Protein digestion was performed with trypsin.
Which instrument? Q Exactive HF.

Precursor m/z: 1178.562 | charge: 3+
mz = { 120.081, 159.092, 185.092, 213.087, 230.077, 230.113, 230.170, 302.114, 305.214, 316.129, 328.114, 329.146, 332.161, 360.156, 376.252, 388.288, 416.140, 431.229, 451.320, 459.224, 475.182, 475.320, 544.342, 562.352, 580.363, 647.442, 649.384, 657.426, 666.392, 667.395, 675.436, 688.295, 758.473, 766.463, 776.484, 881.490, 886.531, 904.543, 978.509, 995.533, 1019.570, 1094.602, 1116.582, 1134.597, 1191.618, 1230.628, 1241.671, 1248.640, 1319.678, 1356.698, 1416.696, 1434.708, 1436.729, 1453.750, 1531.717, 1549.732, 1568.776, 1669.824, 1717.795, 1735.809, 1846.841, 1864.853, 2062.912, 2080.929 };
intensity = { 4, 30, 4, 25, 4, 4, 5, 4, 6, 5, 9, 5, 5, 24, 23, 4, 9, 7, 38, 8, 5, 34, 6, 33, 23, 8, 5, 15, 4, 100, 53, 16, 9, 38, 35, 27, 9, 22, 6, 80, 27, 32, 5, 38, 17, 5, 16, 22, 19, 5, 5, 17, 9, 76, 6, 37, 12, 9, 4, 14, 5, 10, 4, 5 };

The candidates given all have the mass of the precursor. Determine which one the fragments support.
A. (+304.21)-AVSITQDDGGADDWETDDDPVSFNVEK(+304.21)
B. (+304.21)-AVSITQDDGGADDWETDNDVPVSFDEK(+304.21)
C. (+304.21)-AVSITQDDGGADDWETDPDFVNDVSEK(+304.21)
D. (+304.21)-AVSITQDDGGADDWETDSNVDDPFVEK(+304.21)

Answer: C
The b and y ion matches total 21 for A, 21 for B, 28 for C and 21 for D.

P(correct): 99%
Explained peaks: F immonium 120.081, W immonium 159.092, internal-DP-CO 185.092, internal-DP 213.087, internal-ND 230.077, internal-TQ 230.113, internal-DW 302.114, whole tag 305.214, internal-WE 316.129, internal-DPD 328.114, internal-VND 329.146, internal-PDF 360.156, b1+ 376.252, internal-QDDG 416.140, y1+ 451.320, internal-PDFV 459.224, internal-DPDF 475.182, b2+ 475.320, b3-H2O+ 544.342, b3+ 562.352, y2+ 580.363, a4+ 647.442, y3-H2O+ 649.384, b4-H2O+ 657.426, y3+ 667.395, b4+ 675.436, internal-PDFVND 688.295, b5-H2O+ 758.473, y4+ 766.463, b5+ 776.484, y5+ 881.490, b6-H2O+ 886.531, b6+ 904.543, y6-NH3+ 978.509, y6+ 995.533, b7+ 1019.570, y7+ 1094.602, b8-H2O+ 1116.582, b8+ 1134.597, b9+ 1191.618, b10-H2O+ 1230.628, y8+ 1241.671, b10+ 1248.640, b11+ 1319.678, y9+ 1356.698, b12-H2O+ 1416.696, b12+ 1434.708, y10-NH3+ 1436.729, y10+ 1453.750, b13-H2O+ 1531.717, b13+ 1549.732, y11+ 1568.776, y12+ 1669.824, b14-H2O+ 1717.795, b14+ 1735.809, b15-H2O+ 1846.841, b15+ 1864.853, b17-H2O+ 2062.912, b17+ 2080.929